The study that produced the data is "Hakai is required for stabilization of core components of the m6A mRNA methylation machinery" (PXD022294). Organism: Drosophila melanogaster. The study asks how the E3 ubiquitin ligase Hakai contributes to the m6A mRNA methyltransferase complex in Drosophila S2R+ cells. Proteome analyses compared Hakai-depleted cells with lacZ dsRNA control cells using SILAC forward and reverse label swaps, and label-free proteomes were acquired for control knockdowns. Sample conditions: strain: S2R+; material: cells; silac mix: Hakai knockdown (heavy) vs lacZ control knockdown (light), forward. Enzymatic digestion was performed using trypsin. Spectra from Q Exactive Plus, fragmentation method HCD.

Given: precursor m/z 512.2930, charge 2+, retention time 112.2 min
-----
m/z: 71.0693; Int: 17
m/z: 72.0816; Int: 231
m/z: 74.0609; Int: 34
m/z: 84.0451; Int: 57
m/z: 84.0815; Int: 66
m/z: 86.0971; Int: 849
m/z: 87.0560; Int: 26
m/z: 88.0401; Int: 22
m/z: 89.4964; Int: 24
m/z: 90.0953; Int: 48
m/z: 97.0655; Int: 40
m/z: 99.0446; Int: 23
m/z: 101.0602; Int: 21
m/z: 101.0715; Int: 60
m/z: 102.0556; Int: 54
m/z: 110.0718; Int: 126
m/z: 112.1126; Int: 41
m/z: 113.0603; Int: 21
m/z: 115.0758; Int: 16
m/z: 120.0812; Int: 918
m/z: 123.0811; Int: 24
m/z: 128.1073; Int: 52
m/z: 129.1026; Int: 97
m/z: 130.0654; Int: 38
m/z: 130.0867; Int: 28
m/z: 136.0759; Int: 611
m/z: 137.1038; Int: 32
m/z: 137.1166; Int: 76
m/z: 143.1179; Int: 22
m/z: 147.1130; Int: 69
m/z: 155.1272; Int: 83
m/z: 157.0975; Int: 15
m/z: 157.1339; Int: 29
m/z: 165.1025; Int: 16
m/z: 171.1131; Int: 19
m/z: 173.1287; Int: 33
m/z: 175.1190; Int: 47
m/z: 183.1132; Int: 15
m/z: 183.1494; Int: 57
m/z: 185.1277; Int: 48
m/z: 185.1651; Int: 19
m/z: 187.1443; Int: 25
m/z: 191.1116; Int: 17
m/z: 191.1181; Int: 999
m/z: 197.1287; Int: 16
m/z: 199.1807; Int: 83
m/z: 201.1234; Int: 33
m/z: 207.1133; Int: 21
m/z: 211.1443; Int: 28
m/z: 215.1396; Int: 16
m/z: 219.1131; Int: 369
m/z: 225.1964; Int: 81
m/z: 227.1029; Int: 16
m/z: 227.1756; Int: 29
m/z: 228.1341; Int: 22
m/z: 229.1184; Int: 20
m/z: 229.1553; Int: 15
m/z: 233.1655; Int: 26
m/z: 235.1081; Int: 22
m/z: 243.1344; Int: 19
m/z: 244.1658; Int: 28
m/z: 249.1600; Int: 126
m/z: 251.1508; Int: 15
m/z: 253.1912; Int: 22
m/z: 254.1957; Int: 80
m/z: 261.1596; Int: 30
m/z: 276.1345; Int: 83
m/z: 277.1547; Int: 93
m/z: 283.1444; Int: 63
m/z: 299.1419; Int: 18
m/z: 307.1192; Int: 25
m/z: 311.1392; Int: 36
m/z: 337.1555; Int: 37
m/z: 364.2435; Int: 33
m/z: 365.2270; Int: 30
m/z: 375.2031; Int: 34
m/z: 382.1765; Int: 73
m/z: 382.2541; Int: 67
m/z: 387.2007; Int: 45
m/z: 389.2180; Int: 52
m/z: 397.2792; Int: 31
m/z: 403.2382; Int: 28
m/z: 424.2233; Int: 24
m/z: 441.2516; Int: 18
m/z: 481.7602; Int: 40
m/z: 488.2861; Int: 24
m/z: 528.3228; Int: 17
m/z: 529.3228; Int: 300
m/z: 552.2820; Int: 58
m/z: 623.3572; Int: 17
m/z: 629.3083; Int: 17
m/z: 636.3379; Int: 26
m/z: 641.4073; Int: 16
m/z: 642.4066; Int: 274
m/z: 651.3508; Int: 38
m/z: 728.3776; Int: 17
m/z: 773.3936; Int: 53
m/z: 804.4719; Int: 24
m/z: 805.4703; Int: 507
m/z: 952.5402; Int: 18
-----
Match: AFYLFQVK[Label:13C(6)15N(2)] (99%)
Elemental formula: C46[13C]6H74N8[15N]2O11
Precursor mass error: +3.3 ppm
Matched intensity: 74%
Backbone bonds with an ion: 7 of 7
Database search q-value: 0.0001
Species: Drosophila melanogaster
Order taken from the database: none
Marked peaks: 72.0816 is V immonium, 84.0451 is Q-NH3 immonium, 86.0971 is L/I immonium, 101.0715 is Q immonium, 120.0812 is F immonium, 136.0759 is Y immonium, 137.1166 is y1-H2O, 155.1272 is y1, 191.1181 is a2, 219.1131 is b2, 228.1341 is int(QV), 233.1655 is int(LF-CO), 249.1600 is int(YL-CO), 254.1957 is y2, 261.1596 is int(LF), 276.1345 is int(FQ), 277.1547 is int(YL), 283.1444 is int(FY-CO), 311.1392 is int(FY), 364.2435 is y3-H2O, 365.2270 is y3-NH3, 375.2031 is int(FQV), 382.1765 is b3, 382.2541 is y3, 389.2180 is int(LFQ), 403.2382 is y6^2, 424.2233 is int(FYL), 488.2861 is int(LFQV), 529.3228 is y4, 552.2820 is int(YLFQ), 642.4066 is y5, 805.4703 is y6, 952.5402 is y7